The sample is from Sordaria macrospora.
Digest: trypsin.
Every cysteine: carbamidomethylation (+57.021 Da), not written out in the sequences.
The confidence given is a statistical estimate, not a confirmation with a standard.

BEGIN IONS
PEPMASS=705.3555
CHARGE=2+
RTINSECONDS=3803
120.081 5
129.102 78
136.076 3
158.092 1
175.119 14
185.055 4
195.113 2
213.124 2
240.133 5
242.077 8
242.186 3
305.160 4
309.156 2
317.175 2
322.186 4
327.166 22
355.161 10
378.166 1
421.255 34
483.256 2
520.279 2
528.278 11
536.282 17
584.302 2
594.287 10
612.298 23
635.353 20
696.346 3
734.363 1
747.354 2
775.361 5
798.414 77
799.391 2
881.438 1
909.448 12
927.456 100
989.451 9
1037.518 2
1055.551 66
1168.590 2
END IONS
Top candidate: SN[-17.0265]GIKEYVDVFR, more likely than not, 75%; else anything else, less likely, 25%
Precursor neutral mass: 1408.696 Da
Ion assignments:
- 120.08: immonium F
- 136.08: immonium Y
- 158.09: y_1-NH3
- 175.12: y_1
- 185.06: b_2
- 242.08: b_3
- 242.19: int IK
- 305.16: y_2-NH3
- 322.19: y_2
- 327.17: a_4
- 355.16: b_4
- 378.17: int YVD
- 421.26: y_3
- 483.26: b_5
- 520.28: int KEYV
- 528.28: y_8++
- 536.28: y_4
- 584.30: a_6
- 594.29: b_6-H2O
- 612.30: b_6
- 635.35: y_5
- 696.35: precursor-H2O++
- 775.36: b_7
- 798.41: y_6
- 909.45: y_7-H2O
- 927.46: y_7
- 989.45: b_9
- 1055.55: y_8